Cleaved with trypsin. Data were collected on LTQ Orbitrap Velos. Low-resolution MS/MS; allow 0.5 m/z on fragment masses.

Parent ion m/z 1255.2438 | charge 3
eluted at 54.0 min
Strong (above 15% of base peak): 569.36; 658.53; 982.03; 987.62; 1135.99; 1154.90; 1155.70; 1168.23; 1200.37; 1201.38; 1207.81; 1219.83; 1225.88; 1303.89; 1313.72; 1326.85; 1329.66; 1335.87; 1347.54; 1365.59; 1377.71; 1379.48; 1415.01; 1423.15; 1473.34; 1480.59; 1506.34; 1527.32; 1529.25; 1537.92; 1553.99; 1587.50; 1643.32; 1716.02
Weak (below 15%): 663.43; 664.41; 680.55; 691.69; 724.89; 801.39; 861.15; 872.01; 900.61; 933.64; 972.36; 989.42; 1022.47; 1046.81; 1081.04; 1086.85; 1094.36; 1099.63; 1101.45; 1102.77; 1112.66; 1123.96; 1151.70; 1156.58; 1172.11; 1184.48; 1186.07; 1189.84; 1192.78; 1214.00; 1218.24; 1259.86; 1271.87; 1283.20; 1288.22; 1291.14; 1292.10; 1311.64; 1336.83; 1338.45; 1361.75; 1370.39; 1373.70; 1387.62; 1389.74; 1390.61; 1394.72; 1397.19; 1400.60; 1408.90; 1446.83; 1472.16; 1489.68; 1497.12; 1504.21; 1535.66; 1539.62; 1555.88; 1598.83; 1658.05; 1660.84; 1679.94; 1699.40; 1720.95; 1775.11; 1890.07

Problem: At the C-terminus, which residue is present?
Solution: Alanine, A.

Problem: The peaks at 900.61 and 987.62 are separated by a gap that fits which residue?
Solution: Observed 87.01, residue mass 87.03, matched to serine (S).

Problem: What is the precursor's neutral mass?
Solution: It is 3762.710 Da, since (m/z − 1.00728) × 3 gives that value.

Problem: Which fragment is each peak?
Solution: {"1335.87": "y(24)++", "1200.37": "y(21)++", "1423.15": "y(26)++", "1379.48": "y(25)++", "1347.54": "b(13)-H2O", "1473.34": "y(27)++", "1135.99": "b(21)-H2O++ or b(21)-NH3++", "1537.92": "y(28)++", "1553.99": "b(28)++", "1377.71": "y(12)", "982.03": "y(17)++", "1587.50": "y(29)++", "658.53": "y(6)", "1365.59": "b(13)", "987.62": "y(9)", "1716.02": "y(31)++", "1101.45": "y(10)", "900.61": "y(8)", "1720.95": "y(15)", "1046.81": "y(18)++", "1192.78": "b(32)+++", "989.42": "b(9)-H2O", "1022.47": "b(19)++", "861.15": "y(15)++", "801.39": "b(7)-H2O", "1151.70": "y(20)++", "1489.68": "b(27)++"}

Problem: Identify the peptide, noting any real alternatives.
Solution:
1. GFEEQVETSSPSSPPIEKNPM[+15.9949]VEM[+15.9949]NSIEPDKEVA (confidence 98%)

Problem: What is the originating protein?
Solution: Solute carrier family 2, facilitated glucose transporter member 3 (SLC2A3, P28568), residues 463 to 496 (other genes whose proteins hold it: 1).